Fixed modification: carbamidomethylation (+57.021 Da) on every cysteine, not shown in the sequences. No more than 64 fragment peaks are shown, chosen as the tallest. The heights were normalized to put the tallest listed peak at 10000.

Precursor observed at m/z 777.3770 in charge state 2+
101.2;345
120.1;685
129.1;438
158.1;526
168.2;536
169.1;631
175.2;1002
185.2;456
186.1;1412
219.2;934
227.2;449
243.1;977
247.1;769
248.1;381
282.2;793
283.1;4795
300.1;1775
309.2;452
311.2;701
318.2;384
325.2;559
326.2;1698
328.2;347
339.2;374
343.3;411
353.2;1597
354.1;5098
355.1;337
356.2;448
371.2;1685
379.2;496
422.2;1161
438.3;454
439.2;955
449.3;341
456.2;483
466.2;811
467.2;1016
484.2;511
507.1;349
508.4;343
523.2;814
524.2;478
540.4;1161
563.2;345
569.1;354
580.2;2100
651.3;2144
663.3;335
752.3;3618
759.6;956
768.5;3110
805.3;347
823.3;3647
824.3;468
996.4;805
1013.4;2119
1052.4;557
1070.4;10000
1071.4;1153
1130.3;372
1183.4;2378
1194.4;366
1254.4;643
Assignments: 175.2 = y1, 379.2 = y3, 580.2 = y6, 651.3 = y7, 752.3 = y8, 823.3 = y9, 1013.4 = y10, 1070.4 = y11, 1183.4 = y12, 1254.4 = y13, 186.1 = b2, 300.1 = b3, 371.2 = b4, 484.2 = b5, 563.2 = y6-NH3, 805.3 = y9-H2O, 996.4 = y10-NH3, 1052.4 = y11-H2O, 168.2 = b2-H2O, 169.1 = b2-NH3, 282.2 = b3-H2O, 283.1 = b3-NH3, 353.2 = b4-H2O, 354.1 = b4-NH3, 467.2 = b5-NH3, 456.2 = a5, 466.2 = y4 or b5-H2O, 523.2 = y5 or b6-H2O, 768.5 = prec-H2O²⁺, 120.1 = immonium F, 355.1 = b4-NH3+i, 824.3 = y9+i, 1071.4 = y11+i
Candidates, best first:
1. QGNALGW[Trp->Kynurenin]ATAGGSGFR 90%
Modified residues: oxidation to kynurenine on W7
Chemical formula: C66H100N22O22
Monoisotopic mass: 1552.7383 Da
Error: +0.8 ppm
Intensity explained: 76%
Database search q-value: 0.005

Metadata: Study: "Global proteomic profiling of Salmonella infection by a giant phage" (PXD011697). The sample was sourced from Salmonella phage SPN3US. Recorded for this sample: material: cells; medium: M9CA medium with glucose. Proteolysis was carried out with trypsin. Spectrometer: Orbitrap Fusion Lumos. Expect fragment mass errors of up to 0.5 m/z.